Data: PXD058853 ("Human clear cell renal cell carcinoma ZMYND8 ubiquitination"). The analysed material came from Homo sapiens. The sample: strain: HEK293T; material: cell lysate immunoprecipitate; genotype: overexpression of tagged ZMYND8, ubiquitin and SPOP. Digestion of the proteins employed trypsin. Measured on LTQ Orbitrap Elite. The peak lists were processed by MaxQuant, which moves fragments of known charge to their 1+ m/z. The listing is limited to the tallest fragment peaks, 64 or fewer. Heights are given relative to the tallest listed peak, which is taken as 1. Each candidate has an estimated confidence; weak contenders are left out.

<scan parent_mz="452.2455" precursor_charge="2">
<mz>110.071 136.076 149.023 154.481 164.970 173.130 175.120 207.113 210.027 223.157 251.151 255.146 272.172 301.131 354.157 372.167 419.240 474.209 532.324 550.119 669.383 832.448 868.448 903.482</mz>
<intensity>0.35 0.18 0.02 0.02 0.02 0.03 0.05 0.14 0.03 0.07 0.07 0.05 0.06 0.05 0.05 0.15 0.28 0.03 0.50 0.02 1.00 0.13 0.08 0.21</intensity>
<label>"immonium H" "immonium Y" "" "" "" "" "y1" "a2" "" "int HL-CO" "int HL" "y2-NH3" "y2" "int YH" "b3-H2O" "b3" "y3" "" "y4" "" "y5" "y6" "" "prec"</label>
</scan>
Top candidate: AYHLFPR
How sure: near certain
PTMs: none | Calculated monoisotopic mass: 902.4763 Da | Precursor error: +0.2 ppm | Intensity explained: 93% | Cleavages seen: 6 of 6 | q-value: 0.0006 | Protein: ATP-dependent RNA helicase DHX30 (DHX30, Q7L2E3) | Protein positions: 791-797 | Species: Homo sapiens | Measured neutral mass: 902.476 Da